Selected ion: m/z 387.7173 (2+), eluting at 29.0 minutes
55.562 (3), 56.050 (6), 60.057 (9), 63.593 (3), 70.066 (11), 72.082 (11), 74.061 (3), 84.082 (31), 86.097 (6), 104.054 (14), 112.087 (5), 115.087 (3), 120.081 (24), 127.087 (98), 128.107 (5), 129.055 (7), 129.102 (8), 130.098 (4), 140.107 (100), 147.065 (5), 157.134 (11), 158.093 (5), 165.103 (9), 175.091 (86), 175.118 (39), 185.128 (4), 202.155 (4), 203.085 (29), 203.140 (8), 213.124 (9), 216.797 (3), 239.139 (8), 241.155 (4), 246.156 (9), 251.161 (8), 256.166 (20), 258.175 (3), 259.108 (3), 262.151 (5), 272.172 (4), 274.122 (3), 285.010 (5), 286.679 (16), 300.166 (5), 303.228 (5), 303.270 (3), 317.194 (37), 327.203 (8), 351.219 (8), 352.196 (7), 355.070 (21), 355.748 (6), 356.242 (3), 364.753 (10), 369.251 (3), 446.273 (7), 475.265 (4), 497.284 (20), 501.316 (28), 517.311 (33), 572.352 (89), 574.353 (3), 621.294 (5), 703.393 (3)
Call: AMAK[Propionyl]AAR
Reliability: highly likely, 90%
Next best: none close
Modifications: propionylation on K4
Elemental formula: C32H59N11O9S
Theoretical neutral mass: 773.4218 Da
Error: -2.3 ppm
Explained intensity: 41%
From protein: Fructose-2,6-bisphosphatase TIGAR (TIGAR, Q9NQ88)
Organism: Homo sapiens
Measured neutral mass: 773.420 Da
Stretches of unproven order: none
Ion assignments: 104.054 (M immonium), 112.087 (R-NH3 immonium), 158.093 (y(1)-NH3), 175.091 (a(2)), 175.118 (y(1)), 203.085 (b(2)), 246.156 (y(2)), 251.161 (y(4)^2+), 274.122 (b(3)), 286.679 (y(5)^2+), 300.166 (y(3)-NH3), 317.194 (y(3)), 327.203 (AK[Propionyl]A internal), 352.196 (y(6)^2+), 501.316 (y(4)), 572.352 (y(5)), 703.393 (y(6))

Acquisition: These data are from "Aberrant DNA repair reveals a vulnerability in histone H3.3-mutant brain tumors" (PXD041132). The sample analysed here came from Homo sapiens. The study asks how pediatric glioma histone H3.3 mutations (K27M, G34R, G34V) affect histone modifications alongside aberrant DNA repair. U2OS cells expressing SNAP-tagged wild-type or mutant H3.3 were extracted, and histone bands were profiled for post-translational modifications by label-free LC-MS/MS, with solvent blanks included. The sample was digested using trypsin. Run on Q Exactive HF, fragmented with HCD.